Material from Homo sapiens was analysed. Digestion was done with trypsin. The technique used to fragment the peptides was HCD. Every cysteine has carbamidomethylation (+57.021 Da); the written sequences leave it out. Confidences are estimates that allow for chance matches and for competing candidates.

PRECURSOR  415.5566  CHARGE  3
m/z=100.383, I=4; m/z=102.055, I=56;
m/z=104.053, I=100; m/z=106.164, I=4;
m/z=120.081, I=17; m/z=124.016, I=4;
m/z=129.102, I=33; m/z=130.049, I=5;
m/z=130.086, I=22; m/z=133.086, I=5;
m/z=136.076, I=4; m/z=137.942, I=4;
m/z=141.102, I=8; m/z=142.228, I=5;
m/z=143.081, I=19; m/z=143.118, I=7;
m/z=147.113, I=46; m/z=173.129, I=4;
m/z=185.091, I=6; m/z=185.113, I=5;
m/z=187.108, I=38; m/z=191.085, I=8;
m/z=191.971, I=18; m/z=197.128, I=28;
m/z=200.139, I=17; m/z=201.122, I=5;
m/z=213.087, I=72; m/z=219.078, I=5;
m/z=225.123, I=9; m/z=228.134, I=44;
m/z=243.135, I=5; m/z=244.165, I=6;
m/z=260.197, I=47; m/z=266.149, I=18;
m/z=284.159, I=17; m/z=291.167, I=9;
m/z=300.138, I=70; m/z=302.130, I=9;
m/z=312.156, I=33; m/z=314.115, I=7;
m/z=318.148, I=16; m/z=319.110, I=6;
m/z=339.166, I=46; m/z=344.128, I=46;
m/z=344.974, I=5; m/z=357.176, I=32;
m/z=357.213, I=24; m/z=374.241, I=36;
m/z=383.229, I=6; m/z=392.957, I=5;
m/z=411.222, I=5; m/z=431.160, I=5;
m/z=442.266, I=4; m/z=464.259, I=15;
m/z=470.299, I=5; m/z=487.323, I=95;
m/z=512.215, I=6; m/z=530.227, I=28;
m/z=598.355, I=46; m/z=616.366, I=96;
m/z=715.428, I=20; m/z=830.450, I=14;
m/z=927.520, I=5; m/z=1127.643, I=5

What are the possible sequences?
VSMPDVELNLK
Est. probability: 99%
Close rivals: -

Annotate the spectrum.
102.055	Imm-E
104.053	Imm-M
129.102	y1-H2O+
130.086	y1-NH3+
147.113	y1+
185.091	internal PD-CO
187.108	b2+
191.085	internal SM-CO
200.139	internal LN-CO
213.087	internal PD
219.078	internal SM
225.123	internal EL-H2O
228.134	internal LN
243.135	internal EL
244.165	y4++
260.197	y2+
300.138	b3-H2O+
312.156	internal PDV
318.148	b3+
339.166	internal ELN-H2O
344.128	internal MPD
357.176	internal ELN
357.213	y3-NH3+
374.241	y3+
431.160	internal SMPD
464.259	y8++
470.299	y4-NH3+
487.323	y4+
512.215	b5-H2O+
530.227	b5+
598.355	y5-H2O+
616.366	y5+
715.428	y6+
927.520	y8+

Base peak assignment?
The peak at m/z 104.053 is Imm-M: the immonium ion of methionine.